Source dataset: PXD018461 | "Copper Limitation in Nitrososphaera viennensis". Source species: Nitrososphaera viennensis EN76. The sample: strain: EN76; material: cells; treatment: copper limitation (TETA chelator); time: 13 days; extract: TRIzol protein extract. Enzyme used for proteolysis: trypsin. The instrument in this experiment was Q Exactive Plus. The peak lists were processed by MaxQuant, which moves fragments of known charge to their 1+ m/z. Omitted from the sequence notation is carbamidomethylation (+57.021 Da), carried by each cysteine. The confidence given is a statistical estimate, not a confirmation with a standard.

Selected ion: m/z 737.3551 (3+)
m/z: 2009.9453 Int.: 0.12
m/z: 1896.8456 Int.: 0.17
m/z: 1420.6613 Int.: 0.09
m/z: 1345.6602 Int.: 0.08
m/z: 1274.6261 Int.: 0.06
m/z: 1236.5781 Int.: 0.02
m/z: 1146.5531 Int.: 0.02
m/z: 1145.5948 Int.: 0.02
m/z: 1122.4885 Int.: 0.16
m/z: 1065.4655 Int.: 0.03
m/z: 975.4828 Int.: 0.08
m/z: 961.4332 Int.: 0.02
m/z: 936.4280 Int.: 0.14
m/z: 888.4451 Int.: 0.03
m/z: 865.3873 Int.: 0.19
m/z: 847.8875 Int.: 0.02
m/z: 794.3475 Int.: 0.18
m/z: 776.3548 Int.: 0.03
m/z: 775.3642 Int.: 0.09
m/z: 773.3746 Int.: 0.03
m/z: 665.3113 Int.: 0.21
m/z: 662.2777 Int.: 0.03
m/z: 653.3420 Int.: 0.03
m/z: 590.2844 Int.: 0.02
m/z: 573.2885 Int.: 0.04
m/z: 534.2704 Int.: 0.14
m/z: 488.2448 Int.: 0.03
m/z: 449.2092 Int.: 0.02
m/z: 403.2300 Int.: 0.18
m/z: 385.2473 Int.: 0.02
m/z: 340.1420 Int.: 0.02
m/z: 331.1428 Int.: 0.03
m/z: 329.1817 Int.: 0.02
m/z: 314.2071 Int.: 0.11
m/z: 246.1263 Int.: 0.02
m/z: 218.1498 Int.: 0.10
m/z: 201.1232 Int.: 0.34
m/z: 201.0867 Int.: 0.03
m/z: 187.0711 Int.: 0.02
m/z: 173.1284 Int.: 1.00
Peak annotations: 218.15 y2 +AK; 403.23 y4 +GQ; 534.27 y5 +M; 665.31 y6 +M; 794.35 y7 +E; 865.39 y8 +A; 936.43 y9 +A; 1065.47 y10 +E; 1122.49 y11 +G; 1420.66 y14 +GQL; 847.89 y16++ +HH; 1896.85 y18 +AM; 2009.95 y19 +I; 201.12 b2 +SI; 314.21 b3 +I; 385.25 b4 +A; 653.34 b6 +MH; 975.48 b9 +HGQ; 488.24 b9++; 1145.59 b11 +LG; 573.29 b11++; 1274.63 b12 +E; 1345.66 b13 +A; 773.37 b15++ +AE; 329.18 y3-NH3; 173.13 a2; 187.07 GE internal; 201.09 EA internal; 340.14 AMH internal
Top candidate: SIIAMHHGQLGEAAEMMGQAK
Assignment confidence: confident
Matched intensity: 92% | Bonds covered: 16 of 20 | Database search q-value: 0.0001 | Taxon: Nitrososphaera viennensis | Measured neutral mass: 2209.043 Da | Residues the ladder does not order: S1-I2, G8-Q9, G18-Q19, A20-K21